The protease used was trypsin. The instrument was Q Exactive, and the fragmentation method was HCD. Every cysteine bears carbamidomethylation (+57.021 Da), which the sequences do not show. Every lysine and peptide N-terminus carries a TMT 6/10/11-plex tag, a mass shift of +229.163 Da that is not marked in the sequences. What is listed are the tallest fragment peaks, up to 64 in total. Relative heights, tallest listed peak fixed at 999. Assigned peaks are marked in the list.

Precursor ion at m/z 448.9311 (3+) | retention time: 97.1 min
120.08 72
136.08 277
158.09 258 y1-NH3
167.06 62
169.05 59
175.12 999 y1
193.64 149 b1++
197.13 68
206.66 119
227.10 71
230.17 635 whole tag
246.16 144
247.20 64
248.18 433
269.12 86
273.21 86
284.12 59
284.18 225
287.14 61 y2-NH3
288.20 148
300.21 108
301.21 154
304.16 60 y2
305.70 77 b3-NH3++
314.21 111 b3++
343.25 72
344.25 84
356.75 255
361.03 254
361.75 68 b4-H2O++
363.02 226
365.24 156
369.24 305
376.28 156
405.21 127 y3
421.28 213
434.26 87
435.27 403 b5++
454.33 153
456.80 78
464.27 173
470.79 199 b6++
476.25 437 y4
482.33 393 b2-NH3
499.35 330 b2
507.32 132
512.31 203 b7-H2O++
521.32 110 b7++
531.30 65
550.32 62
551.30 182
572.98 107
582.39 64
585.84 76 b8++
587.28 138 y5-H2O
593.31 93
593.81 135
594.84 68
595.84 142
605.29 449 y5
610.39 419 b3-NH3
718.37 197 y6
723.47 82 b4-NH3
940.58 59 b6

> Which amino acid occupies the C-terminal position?
Residue: arginine (R).

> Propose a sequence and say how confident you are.
1. RLQLEATER, 99%

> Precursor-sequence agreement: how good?
From the calculated m/z, 448.9314, an error of -0.7 ppm follows.